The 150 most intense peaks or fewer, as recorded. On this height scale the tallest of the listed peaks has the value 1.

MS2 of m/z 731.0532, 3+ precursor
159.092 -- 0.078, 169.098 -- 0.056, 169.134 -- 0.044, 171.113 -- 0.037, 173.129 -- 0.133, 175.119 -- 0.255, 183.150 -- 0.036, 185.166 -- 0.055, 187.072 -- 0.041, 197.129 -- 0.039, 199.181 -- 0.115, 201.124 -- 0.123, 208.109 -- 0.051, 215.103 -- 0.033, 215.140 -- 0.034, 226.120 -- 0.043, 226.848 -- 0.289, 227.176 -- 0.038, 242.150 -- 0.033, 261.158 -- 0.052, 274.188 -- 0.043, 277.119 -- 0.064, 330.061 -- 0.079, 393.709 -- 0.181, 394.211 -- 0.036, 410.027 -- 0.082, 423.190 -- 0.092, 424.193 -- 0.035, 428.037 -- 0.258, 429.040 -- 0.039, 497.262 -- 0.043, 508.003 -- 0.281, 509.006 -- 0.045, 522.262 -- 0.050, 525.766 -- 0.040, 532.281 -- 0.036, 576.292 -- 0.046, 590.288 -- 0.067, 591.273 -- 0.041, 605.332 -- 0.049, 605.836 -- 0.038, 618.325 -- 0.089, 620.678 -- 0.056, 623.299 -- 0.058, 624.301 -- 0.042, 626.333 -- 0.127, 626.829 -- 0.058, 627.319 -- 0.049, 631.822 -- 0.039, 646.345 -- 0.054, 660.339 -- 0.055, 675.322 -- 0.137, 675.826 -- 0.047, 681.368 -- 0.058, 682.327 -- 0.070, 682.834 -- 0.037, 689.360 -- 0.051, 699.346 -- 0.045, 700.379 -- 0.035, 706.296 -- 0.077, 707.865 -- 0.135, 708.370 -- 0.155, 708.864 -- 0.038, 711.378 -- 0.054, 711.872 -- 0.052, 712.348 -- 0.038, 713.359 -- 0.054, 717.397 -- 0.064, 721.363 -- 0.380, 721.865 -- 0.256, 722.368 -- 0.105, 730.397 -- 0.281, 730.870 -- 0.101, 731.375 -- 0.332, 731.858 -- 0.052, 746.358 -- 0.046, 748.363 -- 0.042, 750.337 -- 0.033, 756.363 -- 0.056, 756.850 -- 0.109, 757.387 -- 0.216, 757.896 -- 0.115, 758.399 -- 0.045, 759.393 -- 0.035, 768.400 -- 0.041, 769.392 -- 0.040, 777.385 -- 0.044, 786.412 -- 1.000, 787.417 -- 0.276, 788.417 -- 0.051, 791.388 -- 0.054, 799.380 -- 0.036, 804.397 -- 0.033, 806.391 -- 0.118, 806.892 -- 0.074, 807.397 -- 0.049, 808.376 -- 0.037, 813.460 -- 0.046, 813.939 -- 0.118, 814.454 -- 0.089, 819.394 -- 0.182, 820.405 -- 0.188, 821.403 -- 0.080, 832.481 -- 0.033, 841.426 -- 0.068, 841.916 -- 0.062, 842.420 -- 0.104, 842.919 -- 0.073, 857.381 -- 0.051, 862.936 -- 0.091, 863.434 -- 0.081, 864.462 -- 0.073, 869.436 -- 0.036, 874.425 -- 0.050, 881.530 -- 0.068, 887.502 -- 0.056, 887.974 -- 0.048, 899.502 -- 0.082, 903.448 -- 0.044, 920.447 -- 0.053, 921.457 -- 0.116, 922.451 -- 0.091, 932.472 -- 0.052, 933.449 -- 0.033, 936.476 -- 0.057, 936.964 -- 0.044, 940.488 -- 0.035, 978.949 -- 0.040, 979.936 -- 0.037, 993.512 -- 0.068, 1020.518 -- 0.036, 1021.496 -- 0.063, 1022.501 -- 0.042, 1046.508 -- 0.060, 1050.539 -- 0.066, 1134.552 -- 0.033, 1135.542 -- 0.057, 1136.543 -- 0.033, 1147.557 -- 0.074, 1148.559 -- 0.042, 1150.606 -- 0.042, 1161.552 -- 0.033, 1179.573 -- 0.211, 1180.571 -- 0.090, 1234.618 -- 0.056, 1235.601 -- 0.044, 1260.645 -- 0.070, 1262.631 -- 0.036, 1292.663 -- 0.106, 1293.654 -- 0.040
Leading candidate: FEVKAAAFEGELIPASQIDR
Est. probability: 99%
PTMs: none
Calculated mass: 2190.1321 Da
Error: +2.6 ppm
Cleavages seen: 12 of 19
From protein: Large ribosomal subunit protein uL10 (rplJ, P0A7J5)
Residues: 106-125
Protein's organism: Escherichia coli
Neutral mass: 2190.138 Da
Interpreted peaks: y1 175.12 | b2 277.12 | y7^2 393.71 | y7^2 M+1 394.21 | b9^2 497.26 | b10^2 525.77 | b11^2 590.29 | y5 618.33 | b6 646.35 | y6 689.36 | b7-NH3 700.38 | b7 717.40 | y7-H2O 768.40 | y7-NH3 769.39 | y7 786.41 | y7 M+1 787.42 | y7 M+2 788.42 | b8 864.46 | y8 899.50 | b9 993.51 | b10 1050.54 | b11-H2O 1161.55 | b11 1179.57 | b11 M+1 1180.57 | b12 1292.66

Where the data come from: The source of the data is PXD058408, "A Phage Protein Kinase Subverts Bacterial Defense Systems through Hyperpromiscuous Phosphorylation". Source species: Escherichia coli. Sample details: material: cells. Protease: trypsin. Fragmented by HCD.